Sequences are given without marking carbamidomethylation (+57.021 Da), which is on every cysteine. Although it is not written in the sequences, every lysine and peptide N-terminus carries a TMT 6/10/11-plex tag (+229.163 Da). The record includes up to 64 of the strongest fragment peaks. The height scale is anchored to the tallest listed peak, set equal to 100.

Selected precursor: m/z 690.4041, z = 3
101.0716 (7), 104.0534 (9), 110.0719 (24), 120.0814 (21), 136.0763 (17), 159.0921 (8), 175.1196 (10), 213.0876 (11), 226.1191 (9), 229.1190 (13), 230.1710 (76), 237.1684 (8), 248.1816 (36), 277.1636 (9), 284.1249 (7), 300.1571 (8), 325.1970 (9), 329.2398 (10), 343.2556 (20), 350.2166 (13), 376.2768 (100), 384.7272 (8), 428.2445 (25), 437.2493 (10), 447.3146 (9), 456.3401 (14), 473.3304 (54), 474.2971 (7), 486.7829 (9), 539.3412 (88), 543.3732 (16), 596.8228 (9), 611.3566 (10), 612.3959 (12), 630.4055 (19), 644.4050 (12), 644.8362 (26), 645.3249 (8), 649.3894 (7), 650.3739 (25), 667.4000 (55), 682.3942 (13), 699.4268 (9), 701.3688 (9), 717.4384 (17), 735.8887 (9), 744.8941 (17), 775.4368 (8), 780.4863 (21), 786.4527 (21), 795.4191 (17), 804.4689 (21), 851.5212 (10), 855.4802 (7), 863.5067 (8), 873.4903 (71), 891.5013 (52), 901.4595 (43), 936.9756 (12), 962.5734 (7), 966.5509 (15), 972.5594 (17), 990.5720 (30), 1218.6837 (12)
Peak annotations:
376.2768  y1
539.3412  y2
667.4000  y3
780.4863  y4
851.5212  y5
966.5509  y6
343.2556  b1
456.3401  b2
543.3732  b3
630.4055  b4
717.4384  b5
804.4689  b6
891.5013  b7
990.5720  b8
1218.6837  b10
649.3894  y3-H2O
650.3739  y3-NH3
612.3959  b4-H2O
699.4268  b5-H2O
786.4527  b6-H2O
873.4903  b7-H2O
972.5594  b8-H2O
863.5067  a7
962.5734  a8
229.1190  int(ID)
300.1571  int(IDA)
101.0716  imm. Q
136.0763  imm. Y
230.1710  tag ion
Top hit: LLSSSSSVIDALQYK [secure, 99%]
Elemental formula: C87[13C]8H159N19[15N]2O29
Calculated mass: 2068.1822 Da
Mass error: +4.0 ppm
Share of listed intensity explained: 61%
Backbone bonds with an ion: 14 of 14
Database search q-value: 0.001
From protein: Apolipoprotein B-100 (APOB, P04114)
Residues: 3366-3380
Precursor neutral mass: 2068.190 Da
Specificity: one end was not made by the enzyme
Residues the ladder does not order: none

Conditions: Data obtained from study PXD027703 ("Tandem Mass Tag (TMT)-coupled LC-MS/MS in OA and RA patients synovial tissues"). The sample was obtained from Homo sapiens. Digest: trypsin. Measured on Q Exactive (HCD).